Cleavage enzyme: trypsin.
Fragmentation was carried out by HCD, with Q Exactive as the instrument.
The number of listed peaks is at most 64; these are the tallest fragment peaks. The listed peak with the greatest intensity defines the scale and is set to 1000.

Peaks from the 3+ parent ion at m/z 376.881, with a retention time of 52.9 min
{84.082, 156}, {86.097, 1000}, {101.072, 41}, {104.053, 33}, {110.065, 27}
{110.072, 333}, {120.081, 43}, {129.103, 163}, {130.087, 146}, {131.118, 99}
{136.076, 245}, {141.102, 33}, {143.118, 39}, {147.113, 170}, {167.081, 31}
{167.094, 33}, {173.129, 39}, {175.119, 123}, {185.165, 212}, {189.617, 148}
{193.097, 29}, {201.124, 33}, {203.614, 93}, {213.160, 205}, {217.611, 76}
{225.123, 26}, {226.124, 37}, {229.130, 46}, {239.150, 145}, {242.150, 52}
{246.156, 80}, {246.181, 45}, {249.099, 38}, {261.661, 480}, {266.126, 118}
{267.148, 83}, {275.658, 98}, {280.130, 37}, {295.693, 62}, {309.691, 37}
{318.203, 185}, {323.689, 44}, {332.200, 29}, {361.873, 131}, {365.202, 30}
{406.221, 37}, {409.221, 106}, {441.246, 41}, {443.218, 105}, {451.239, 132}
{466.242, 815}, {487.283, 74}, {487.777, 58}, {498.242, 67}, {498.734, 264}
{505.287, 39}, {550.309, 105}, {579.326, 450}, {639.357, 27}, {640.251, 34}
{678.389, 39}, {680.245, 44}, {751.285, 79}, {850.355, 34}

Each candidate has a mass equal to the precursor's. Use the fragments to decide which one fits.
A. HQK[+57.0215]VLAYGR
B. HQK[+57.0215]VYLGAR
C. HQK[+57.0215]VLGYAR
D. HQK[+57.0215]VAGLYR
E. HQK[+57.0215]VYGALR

C
b and y ion matches: 10 for A, 9 for B, 12 for C, 8 for D and 8 for E.

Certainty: 0.90
Fragment matches: y1 = 175.119; y2 = 246.156; y3 = 409.221; y4 = 466.242; y5 = 579.326; y6 = 678.389; b2 = 266.126; b3 = 451.239; b3(2+) = 226.124; b4 = 550.309; b4(2+) = 275.658; b5(2+) = 332.200; y2-NH3 = 229.130; y8-NH3(2+) = 487.777; b2-NH3 = 249.099; b3-NH3(2+) = 217.611; b4-NH3(2+) = 267.148; b5-NH3(2+) = 323.689; int VL-CO = 185.165; int VL = 213.160; immonium L/I = 86.097; immonium Q = 101.072; immonium H = 110.072; immonium Y = 136.076